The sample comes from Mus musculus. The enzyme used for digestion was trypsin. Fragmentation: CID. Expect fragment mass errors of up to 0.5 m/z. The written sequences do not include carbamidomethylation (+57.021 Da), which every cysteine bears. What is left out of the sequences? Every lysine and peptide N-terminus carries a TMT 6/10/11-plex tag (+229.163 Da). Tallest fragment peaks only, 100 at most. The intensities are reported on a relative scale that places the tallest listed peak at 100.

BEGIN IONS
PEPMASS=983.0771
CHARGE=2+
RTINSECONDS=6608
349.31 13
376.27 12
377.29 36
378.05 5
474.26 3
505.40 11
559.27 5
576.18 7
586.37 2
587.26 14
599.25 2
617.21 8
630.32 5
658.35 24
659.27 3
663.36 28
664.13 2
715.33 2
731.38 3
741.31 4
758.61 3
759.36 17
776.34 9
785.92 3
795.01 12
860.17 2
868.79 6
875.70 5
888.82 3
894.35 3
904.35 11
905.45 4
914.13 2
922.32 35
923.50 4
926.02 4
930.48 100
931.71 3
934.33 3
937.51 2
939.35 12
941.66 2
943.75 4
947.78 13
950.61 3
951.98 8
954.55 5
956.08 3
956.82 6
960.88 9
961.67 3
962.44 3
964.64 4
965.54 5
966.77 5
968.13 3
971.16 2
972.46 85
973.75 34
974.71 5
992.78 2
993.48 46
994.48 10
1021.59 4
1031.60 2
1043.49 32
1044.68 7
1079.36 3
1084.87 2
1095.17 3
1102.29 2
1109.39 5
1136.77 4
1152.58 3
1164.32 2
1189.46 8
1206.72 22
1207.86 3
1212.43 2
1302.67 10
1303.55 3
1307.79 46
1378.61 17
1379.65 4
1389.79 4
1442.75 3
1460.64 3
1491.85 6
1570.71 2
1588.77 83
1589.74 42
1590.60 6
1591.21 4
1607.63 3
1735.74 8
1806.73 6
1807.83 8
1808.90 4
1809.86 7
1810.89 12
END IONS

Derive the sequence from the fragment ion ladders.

Neutral precursor mass: 1964.140 Da, from m/z 983.0771 at charge 2+.

y ladder (C-terminus first), start = water + proton (19.018):
y1 376.27: +357.25 = K(+229.16)
y2 505.40: +129.13 = E
y3 576.18: +70.78 = A
y4 663.36: +87.18 = S
y5 776.34: +112.98 = L/I
y7 972.46: +196.12 = a gap consistent with P + V
y8 1043.49: +71.03 = A
y9 1206.72: +163.23 = Y
y10 1307.79: +101.07 = T
y11 1378.61: +70.82 = A
y12 1491.85: +113.24 = L/I
y13 1588.77: +96.92 = P
MH+ exceeds the last y ion by 376.38, corresponding to F with the terminal +229.16

The b series goes from the N-terminus, and its starting value is a proton (1.007):
b1 377.29: +376.28 = F with the terminal +229.16
b2 474.26: +96.97 = P
b3 587.26: +113.00 = L/I
b4 658.35: +71.09 = A
b5 759.36: +101.01 = T
b6 922.32: +162.96 = Y
b7 993.48: +71.16 = A
b9 1189.46: +195.98 = a gap consistent with P + V
b10 1302.67: +113.21 = L/I
b11 1389.79: +87.12 = S
b12 1460.64: +70.85 = A
From the last b ion to the whole peptide (MH+, less water): 486.50 = a gap consistent with E + K(+229.16)

These steps get as far as FPLATYA[gap 195.98]LSAEK, leaving the gaps open. Read L as L or I.

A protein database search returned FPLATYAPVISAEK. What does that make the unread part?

- PV: calculated 196.121, observed 195.98
The peptide's calculated mass is 1964.139 Da.

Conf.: very strong
Fragment annotation:
972.46: y7
1588.77: y13
1307.79: y10
993.48: b7
377.29: b1
922.32: b6
973.75: p-H2O++
1043.49: y8
663.36: y4
658.35: b4
1206.72: y9
759.36: b5
1378.61: y11
587.26: b3
349.31: a1
795.01: y13++
376.27: y1
904.35: b6-H2O
505.40: y2
994.48: b7 isotope
1302.67: b10
776.34: y5
1189.46: b9
1044.68: y8 isotope
576.18: y3
1491.85: y12
630.32: a4
954.55: y7-H2O
1389.79: b11
1379.65: y11 isotope
905.45: b6-H2O isotope
741.31: b5-H2O
923.50: b6 isotope
659.27: b4 isotope
1442.75: b12-H2O
474.26: b2
1207.86: y9 isotope
731.38: a5
1460.64: b12
894.35: a6
1303.55: b10 isotope